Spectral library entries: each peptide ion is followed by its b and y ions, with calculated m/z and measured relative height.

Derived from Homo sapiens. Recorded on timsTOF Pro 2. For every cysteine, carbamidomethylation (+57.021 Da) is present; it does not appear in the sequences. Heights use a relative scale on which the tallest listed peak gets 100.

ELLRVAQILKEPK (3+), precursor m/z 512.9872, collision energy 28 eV
244.166	28	y2+
251.155	41	y4++
307.697	33	y5++
356.218	26	b3+
364.239	31	y6++
373.208	21	y3+
405.745	33	b7++
463.787	23	y8++
501.303	70	y4+
512.319	30	b4+
513.321	78	y9++
518.829	31	b9++
582.877	22	b10++
591.372	26	y10++
611.388	38	b5+
614.387	91	y5+
647.398	31	b11++
647.914	100	y11++
682.425	51	b6+
695.924	3	b12++
704.456	21	y12++
727.471	31	y6+
810.483	31	b7+
855.530	28	y7+
923.567	8	b8+
1025.635	18	y9+
1036.651	28	b9+
1293.789	10	b11+

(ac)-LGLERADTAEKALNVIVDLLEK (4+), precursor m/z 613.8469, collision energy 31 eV
276.155	63	y2+
464.789	43	y8++
502.324	70	y4+
617.350	11	y5+
716.419	88	y6+
829.503	100	y7+
928.571	29	y8+
1042.614	18	y9+

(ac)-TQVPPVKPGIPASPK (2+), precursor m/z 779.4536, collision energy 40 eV
499.287	46	y5+
612.372	31	y6+
664.366	100	b6+
669.393	38	y7+
946.536	95	b9+

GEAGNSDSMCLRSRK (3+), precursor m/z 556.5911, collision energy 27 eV
315.130	49	b4+
429.173	65	b5+
576.784	100	y9++
620.300	78	y10++
677.322	49	y11++
705.832	86	y12++
741.351	91	y13++

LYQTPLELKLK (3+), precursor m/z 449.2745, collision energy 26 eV
420.781	100	y7++
501.376	61	y4+
506.261	55	b4+
616.866	90	y10++
630.419	57	y5+
743.503	55	y6+
840.555	99	y7+
941.603	88	y8+

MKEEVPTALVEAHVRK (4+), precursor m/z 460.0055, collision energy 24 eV
370.214	88	y6++
402.282	48	y3+
419.748	100	y7++
476.290	63	y8++
511.809	67	y9++
518.228	75	b4+
539.341	41	y4+
562.333	67	y10++
610.378	60	y5+
610.859	72	y11++
617.296	25	b5+
739.421	39	y6+
767.900	6	b14++
838.489	51	y7+
886.434	95	b8+
951.573	69	y8+
1022.611	41	y9+
1123.658	25	y10+

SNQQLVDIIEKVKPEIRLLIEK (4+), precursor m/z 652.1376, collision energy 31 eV
202.082	50	b2+
276.155	37	y2+
330.141	34	b3+
442.800	100	y7++
458.199	49	b4+
555.848	61	y9++
571.283	49	b5+
619.895	55	y10++
669.429	36	y11++
670.352	29	b6+
733.477	54	y12++
748.428	44	b13++
785.379	25	b7+
797.998	15	y13++
854.540	51	y14++
861.475	46	b15++
898.463	29	b8+
911.082	38	y15++
968.596	66	y16++
1013.635	40	y8+
1018.130	69	y17++
1074.672	43	y18++
1110.688	28	y9+

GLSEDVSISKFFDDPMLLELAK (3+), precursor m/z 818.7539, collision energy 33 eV
258.145	6	b3+
331.234	22	y3+
387.187	15	b4+
457.773	26	y8++
460.277	22	y4+
502.214	16	b5+
601.283	42	b6+
686.445	26	y6+
688.315	21	b7+
713.348	34	b13++
719.868	26	y12++
770.862	32	b14++
783.915	17	y13++
801.399	14	b8+
817.485	2	y7+
827.431	34	y14++
883.974	38	y15++
884.909	19	b16++
914.538	9	y8+
927.490	100	y16++
977.024	60	y17++
997.993	21	b18++
1016.526	18	b10+
1029.565	43	y9+
1034.537	43	y18++
1099.058	21	y19++
1142.574	32	y20++
1144.592	22	y10+
1163.594	3	b11+
1291.660	14	y11+
1425.690	20	b13+
1438.729	16	y12+
1540.717	15	b14+